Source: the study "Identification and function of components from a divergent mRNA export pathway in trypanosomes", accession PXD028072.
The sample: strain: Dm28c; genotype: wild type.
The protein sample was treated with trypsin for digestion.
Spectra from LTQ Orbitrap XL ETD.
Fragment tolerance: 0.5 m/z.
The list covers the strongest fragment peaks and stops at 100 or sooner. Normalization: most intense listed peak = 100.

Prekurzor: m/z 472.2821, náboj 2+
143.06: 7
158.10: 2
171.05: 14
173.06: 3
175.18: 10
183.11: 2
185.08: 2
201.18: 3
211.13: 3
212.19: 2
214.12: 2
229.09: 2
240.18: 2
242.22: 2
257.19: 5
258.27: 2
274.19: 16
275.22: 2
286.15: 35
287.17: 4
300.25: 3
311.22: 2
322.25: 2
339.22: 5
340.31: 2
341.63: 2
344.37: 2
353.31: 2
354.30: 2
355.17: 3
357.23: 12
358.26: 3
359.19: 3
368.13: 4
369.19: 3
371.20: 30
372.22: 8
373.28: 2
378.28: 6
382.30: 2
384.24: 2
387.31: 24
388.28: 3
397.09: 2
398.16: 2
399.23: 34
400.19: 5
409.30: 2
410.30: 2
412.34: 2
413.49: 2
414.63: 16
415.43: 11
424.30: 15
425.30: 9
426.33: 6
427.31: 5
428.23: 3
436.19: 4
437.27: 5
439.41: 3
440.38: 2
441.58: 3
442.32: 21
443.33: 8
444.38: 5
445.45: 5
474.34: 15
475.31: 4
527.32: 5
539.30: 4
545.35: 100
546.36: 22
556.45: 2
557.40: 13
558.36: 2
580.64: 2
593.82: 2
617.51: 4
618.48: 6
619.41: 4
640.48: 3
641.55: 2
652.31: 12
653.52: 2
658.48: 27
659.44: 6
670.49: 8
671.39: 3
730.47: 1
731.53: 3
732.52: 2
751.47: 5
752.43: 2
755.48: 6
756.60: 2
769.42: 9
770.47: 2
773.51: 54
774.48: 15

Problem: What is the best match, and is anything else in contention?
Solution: GLDLASIVR
How sure: near certain, 99%
Next best: none found

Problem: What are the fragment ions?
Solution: 143.06: a2 | 171.05: b2 | 175.18: y1 | 257.19: y2-NH3 | 274.19: y2 | 286.15: b3 | 387.31: y3 | 388.28: y3 M+1 | 399.23: b4 | 400.19: b4 M+1 | 442.32: a5 | 474.34: y4 | 475.31: y4 M+1 | 527.32: y5-H2O | 539.30: b6-H2O | 545.35: y5 | 546.36: y5 M+1 | 557.40: b6 | 558.36: b6 M+1 | 640.48: y6-H2O | 652.31: b7-H2O | 658.48: y6 | 659.44: y6 M+1 | 670.49: b7 | 671.39: b7 M+1 | 751.47: b8-H2O | 752.43: b8-H2O M+1 | 755.48: y7-H2O | 756.60: y7-H2O M+1 | 769.42: b8 | 770.47: b8 M+1 | 773.51: y7 | 774.48: y7 M+1

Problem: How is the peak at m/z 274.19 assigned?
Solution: m/z 274.19 is assigned as y2, that is, the last 2 residues (VR), charge 1+.

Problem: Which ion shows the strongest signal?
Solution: m/z 545.35, ion y5, the last 5 residues (ASIVR), charge 1+.